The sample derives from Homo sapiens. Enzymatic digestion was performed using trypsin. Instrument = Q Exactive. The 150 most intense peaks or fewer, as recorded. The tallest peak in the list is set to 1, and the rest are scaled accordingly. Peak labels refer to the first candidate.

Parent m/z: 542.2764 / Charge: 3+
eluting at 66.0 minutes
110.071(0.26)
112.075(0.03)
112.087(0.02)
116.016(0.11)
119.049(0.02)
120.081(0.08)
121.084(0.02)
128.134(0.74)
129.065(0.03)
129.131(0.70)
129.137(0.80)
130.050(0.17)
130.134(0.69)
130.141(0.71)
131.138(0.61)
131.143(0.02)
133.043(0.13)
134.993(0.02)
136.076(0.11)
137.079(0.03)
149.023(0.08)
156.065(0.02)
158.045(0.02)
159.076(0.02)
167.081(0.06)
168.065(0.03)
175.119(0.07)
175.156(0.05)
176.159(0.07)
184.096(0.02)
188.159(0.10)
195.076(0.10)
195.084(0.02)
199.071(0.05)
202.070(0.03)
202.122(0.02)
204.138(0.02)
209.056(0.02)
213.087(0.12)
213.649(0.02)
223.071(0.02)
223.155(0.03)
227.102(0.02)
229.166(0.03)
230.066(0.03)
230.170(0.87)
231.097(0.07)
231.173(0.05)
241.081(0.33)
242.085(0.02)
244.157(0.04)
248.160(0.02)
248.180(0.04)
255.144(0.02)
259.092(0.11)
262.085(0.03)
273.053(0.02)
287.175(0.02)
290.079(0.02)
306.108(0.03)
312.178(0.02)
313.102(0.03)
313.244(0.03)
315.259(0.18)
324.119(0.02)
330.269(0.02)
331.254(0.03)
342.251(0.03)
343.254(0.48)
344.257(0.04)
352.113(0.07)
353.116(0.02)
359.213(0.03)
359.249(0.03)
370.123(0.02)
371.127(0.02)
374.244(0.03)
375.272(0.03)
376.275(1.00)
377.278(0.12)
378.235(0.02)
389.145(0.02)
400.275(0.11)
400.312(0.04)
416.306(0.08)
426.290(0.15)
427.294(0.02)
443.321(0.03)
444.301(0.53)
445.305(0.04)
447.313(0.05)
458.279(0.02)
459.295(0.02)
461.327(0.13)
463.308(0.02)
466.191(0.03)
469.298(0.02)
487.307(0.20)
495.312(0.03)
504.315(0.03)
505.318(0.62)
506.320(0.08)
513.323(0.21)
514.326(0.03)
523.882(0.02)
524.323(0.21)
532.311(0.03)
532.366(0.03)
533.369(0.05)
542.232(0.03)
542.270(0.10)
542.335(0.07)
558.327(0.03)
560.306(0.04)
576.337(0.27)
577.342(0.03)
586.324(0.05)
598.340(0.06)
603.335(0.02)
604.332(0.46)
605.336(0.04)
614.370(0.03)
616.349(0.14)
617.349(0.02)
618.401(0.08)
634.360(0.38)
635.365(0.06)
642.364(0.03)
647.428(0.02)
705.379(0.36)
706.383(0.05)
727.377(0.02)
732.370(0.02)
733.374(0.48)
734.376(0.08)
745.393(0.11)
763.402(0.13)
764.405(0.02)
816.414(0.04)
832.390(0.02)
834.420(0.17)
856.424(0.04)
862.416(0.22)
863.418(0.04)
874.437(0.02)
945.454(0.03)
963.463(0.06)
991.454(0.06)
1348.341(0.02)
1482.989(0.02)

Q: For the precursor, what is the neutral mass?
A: 1623.807 Da, the result of (m/z minus 1.00728) times 3.

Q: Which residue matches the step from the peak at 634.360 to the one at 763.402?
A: Subtraction gives 129.042, which matches the residue mass of glutamate (E) (129.043).

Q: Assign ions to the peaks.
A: 376.275 y1 +K[TMT6plex] | 505.318 y2 +E | 634.360 y3 +E | 763.402 y4 +E | 343.254 b1 +[TMT6plex]-L | 444.301 b2 +T | 604.332 b3 +C[Carbamidomethyl] | 733.374 b4 +E | 862.416 b5 +E | 991.454 b6 +E | 359.249 y1-NH3 | 487.307 y2-H2O | 244.157 y2-H2O^2+ | 616.349 y3-H2O | 745.393 y4-H2O | 874.437 y5-H2O | 426.290 b2-H2O | 586.324 b3-H2O | 315.259 a1 | 416.306 a2 | 576.337 a3 | 705.379 a4 | 834.420 a5 | 963.463 a6 | 231.097 int EE-CO | 241.081 int EE-H2O | 259.092 int EE | 262.085 int TC[Carbamidomethyl] | 290.079 int C[Carbamidomethyl]E | 133.043 C(cam) immonium | 230.170 whole tag | 128.134 reporter | 129.131 reporter | 129.137 reporter | 130.134 reporter | 130.141 reporter | 131.138 reporter | 131.143 reporter | 231.173 whole tag isotope | 242.085 int EE-H2O isotope | 344.257 b1 isotope | 377.278 y1 isotope | 427.294 b2-H2O isotope | 445.305 b2 isotope | 506.320 y2 isotope | 577.342 a3 isotope | 605.336 b3 isotope | 617.349 y3-H2O isotope | 635.365 y3 isotope | 706.383 a4 isotope | 734.376 b4 isotope | 764.405 y4 isotope | 863.418 b5 isotope

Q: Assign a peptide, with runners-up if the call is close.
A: [TMT6plex]-LTC[Carbamidomethyl]EEEEEK[TMT6plex] (0.99)

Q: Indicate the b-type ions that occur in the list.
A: b1, b2, b3, b4, b5 and b6.

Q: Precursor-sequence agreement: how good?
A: The calculated m/z equals 542.2762; accordingly, the error equals +0.4 ppm.